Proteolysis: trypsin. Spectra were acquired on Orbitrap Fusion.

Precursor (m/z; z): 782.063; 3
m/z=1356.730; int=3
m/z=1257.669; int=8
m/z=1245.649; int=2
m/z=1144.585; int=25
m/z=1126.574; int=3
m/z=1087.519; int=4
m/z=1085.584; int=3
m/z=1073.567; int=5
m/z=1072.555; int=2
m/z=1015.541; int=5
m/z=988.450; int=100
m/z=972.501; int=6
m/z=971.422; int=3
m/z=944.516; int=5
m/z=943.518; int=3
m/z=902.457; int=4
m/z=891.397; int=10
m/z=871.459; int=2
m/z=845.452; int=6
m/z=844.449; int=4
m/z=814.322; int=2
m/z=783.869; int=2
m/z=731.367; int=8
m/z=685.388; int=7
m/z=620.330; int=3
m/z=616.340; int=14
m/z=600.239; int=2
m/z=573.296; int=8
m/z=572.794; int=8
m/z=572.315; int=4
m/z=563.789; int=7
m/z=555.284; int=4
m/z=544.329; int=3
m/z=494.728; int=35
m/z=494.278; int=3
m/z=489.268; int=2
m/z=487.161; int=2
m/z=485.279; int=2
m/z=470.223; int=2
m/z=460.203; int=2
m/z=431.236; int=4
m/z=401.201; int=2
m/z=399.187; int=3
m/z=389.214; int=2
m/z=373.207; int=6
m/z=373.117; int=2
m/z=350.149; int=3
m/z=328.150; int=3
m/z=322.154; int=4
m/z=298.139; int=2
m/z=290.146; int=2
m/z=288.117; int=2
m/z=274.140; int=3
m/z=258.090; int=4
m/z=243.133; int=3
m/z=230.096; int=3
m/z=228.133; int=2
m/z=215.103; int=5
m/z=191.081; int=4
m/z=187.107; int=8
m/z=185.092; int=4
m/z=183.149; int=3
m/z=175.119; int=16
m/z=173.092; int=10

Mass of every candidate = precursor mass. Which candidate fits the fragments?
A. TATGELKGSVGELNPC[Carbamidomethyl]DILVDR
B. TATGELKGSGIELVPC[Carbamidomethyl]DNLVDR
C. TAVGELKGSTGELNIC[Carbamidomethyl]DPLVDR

B (TATGELKGSGIELVPC[Carbamidomethyl]DNLVDR). Matched fragment ions of the b and y series: 9 for A, 18 for B and 5 for C.

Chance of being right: 99%
Assigned peaks: 988.450: y(8), 494.728: y(8)^2+, 1144.585: b(12), 175.119: y(1), 616.340: y(5), 891.397: y(7), 173.092: b(2), 731.367: y(6), 1257.669: b(13), 573.296: b(12)^2+ iso1, 187.107: VD-28 internal, 572.794: b(12)^2+, 563.789: b(12)-18^2+, 1015.541: b(11), 215.103: VD internal, 1087.519: y(9), 902.457: b(10), 258.090: PC[Carbamidomethyl] internal, 1126.574: b(12)-18, 230.096: PC[Carbamidomethyl]-28 internal, 1356.730: b(14), 971.422: y(8)-17, 274.140: b(3), 620.330: b(13)-18^2+, 243.133: EL internal, 460.203: b(5), 373.117: PC[Carbamidomethyl]D internal, 389.214: y(3), 288.117: TGE internal, 228.133: NL internal, 487.161: PC[Carbamidomethyl]DN internal, 401.201: TGEL internal, 290.146: y(2)